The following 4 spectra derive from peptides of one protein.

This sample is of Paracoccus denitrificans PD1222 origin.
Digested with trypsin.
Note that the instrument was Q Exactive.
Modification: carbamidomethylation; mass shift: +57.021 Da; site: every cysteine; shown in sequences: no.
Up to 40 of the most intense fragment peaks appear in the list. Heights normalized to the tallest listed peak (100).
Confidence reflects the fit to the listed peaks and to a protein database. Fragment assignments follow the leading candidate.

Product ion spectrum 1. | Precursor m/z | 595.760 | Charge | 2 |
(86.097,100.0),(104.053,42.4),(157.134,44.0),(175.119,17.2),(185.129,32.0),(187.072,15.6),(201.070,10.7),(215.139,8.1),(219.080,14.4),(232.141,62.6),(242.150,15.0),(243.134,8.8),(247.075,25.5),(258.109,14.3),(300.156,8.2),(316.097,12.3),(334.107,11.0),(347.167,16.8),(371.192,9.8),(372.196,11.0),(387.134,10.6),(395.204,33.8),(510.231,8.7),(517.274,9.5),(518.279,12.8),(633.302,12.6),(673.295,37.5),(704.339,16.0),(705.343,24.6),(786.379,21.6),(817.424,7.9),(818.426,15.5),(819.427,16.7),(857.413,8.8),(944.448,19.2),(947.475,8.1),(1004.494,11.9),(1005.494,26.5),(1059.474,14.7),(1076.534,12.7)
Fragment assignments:
ion	m/z
y1+ +R	175.119
y3+ +GY	395.204
y4+ +D	510.231
y5+ +Y	673.295
y6+ +I	786.379
y7+ +A	857.413
y8+ +S	944.448
y9+ +D	1059.474
b2+ +MD	247.075
b3+ +S	334.107
b3-H2O+	316.097
b4-H2O+	387.134
a2+	219.080
internal-AI-CO	157.134
internal-AI	185.129
immonium L/I	86.097
immonium M	104.053
Match: MDSAIYDGYR (secure)

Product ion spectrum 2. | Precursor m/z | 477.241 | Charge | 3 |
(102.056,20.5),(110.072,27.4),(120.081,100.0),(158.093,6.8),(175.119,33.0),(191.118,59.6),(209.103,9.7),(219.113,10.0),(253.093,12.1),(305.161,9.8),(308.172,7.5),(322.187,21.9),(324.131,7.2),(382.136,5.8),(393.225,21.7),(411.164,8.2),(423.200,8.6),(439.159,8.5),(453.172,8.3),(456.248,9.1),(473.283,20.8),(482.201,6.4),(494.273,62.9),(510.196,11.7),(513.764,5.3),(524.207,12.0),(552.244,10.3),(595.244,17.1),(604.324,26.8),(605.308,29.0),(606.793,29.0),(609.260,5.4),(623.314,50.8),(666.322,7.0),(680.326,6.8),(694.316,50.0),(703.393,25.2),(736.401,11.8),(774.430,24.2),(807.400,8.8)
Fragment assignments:
ion	m/z
y1+ +R	175.119
y2+ +F	322.187
y3+ +A	393.225
y4+ +T	494.273
y5+ +E	623.314
y6+ +L	736.401
b3+ +VAH	308.172
b4+ +D	423.200
b5+ +E	552.244
b7+ +AA	694.316
b8+ +L	807.400
y1-NH3+	158.093
y2-NH3+	305.161
y5-H2O+	605.308
a7+	666.322
internal-AH	209.103
internal-HD	253.093
internal-AHD	324.131
internal-HDE	382.136
internal-AHDE	453.172
immonium E	102.056
immonium H	110.072
immonium F	120.081
Match: VAHDEAALETAFR (secure)
Likely interfering peptide: AFGEDHAVMGGLAR, 3+, precursor 477.57. Ions: b2+ 219.113, y5+ 473.283, y6+ 604.324, y7+ 703.393, y8+ 774.430

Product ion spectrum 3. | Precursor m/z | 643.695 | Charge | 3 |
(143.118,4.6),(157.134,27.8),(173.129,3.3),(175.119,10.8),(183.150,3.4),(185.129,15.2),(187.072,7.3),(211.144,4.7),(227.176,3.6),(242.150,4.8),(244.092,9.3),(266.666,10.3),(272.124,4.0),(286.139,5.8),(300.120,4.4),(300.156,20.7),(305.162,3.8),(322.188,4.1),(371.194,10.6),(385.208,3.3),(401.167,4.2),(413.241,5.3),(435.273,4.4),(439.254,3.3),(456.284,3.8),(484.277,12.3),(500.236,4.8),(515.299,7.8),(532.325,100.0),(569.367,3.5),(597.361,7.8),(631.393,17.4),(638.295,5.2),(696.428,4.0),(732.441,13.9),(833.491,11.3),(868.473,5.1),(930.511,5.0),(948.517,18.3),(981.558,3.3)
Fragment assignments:
ion	m/z
y1+ +R	175.119
y2+ +F	322.188
y3+ +L	435.273
y4+ +P	532.325
y4++	266.666
y5+ +V	631.393
y6+ +T	732.441
y7+ +T	833.491
y8+ +D	948.517
b2+ +AL	185.129
b3+ +G	242.150
b4+ +E	371.194
b5+ +L	484.277
b6+ +I	597.361
b7+ +V	696.428
b9+ +DG	868.473
b10+ +I	981.558
y2-NH3+	305.162
y4-NH3+	515.299
y8-H2O+	930.511
a2+	157.134
a5+	456.284
a6+	569.367
internal-PL-CO	183.150
internal-GE	187.072
internal-PL	211.144
internal-LI	227.176
internal-VDG	272.124
internal-DGI	286.139
internal-LGE	300.156
internal-IVDG	385.208
internal-DGID	401.167
internal-LGEL	413.241
Match: ALGELIVDGIDTTVPLFR (secure)

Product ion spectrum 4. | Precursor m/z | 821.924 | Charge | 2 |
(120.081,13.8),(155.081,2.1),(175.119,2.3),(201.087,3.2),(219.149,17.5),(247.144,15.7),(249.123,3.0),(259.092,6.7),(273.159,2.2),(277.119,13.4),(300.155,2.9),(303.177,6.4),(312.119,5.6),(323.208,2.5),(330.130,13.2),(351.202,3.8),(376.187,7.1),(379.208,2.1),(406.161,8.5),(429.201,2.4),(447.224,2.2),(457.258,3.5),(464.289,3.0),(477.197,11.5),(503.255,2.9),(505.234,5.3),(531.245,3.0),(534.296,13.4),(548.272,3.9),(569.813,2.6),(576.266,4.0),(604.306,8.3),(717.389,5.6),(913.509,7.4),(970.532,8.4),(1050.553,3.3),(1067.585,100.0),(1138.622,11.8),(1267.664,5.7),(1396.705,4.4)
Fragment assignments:
ion	m/z
y1+ +R	175.119
y2+ +Q	303.177
y4+ +AE	503.255
y5+ +T	604.306
y6+ +I	717.389
y8+ +PV	913.509
y8++	457.258
y9+ +G	970.532
y10+ +P	1067.585
y10++	534.296
y11+ +A	1138.622
y11++	569.813
y12+ +E	1267.664
y13+ +E	1396.705
b2+ +VF	247.144
b3+ +E	376.187
b4+ +E	505.234
b5+ +A	576.266
y10-NH3+	1050.553
a2+	219.149
a5+	548.272
internal-PG	155.081
internal-EA	201.087
internal-FE-CO	249.123
internal-EE	259.092
internal-FE	277.119
internal-EEA-H2O	312.119
internal-EEA	330.130
internal-PGPV	351.202
internal-FEE	406.161
internal-PGPVI	464.289
internal-FEEA	477.197
immonium F	120.081
Match: VFEEAPGPVITAEQR (secure)

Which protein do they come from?
Biotin carboxylase (Pden_1271, A1B1I2).

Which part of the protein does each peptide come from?
VAHDEAALETAFR (170-182), VFEEAPGPVITAEQR (238-252), MDSAIYDGYR (366-375), ALGELIVDGIDTTVPLFR (404-421).

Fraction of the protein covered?
The peptides cover 56 of the 450 residues, i.e. 12%.